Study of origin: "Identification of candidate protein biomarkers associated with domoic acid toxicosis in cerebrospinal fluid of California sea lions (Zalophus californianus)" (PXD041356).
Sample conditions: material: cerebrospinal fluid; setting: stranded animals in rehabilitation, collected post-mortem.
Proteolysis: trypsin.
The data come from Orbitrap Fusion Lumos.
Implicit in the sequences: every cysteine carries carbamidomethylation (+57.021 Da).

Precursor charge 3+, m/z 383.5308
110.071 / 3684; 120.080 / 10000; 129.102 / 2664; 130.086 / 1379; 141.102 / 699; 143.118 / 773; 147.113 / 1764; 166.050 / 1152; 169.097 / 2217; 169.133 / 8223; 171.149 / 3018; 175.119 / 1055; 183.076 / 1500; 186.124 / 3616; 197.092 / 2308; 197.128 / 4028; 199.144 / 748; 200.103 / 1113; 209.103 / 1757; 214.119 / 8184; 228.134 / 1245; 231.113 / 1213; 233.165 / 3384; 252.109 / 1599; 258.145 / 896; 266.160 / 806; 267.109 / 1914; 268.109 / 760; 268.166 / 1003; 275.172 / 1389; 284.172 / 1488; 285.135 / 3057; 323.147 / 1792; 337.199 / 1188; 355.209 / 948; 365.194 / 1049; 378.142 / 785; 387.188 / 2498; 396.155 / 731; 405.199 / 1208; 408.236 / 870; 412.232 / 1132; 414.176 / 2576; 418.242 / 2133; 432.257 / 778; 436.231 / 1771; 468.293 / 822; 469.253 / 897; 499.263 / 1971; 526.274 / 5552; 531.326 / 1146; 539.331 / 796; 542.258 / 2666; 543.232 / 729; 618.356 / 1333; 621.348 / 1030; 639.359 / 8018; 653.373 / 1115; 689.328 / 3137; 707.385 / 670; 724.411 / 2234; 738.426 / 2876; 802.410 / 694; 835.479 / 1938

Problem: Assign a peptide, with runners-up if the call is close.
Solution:
1. AQFIFHEEK, 0.99

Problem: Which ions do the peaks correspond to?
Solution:
m/z 110.07: imm(H)
m/z 120.08: imm(F)
m/z 129.10: y(1)-H2O+
m/z 130.09: y(1)-NH3+
m/z 147.11: y(1)+
m/z 183.08: b(2)-NH3+
m/z 200.10: b(2)+
m/z 258.15: y(2)-H2O+
m/z 378.14: internal HEE-H2O
m/z 387.19: y(3)-H2O+
m/z 396.16: internal HEE
m/z 405.20: y(3)+
m/z 414.18: internal FHE
m/z 542.26: y(4)+
m/z 689.33: y(5)+
m/z 802.41: y(6)+
Likely co-fragmented peptide: VNVPVIGGHAGK [z=3] - b(2)+ 214.12, y(3)+ 275.17, y(4)+ 412.23, y(5)+ 469.25, y(6)+ 526.27, y(7)+ 639.36, y(8)+ 738.43, y(9)+ 835.48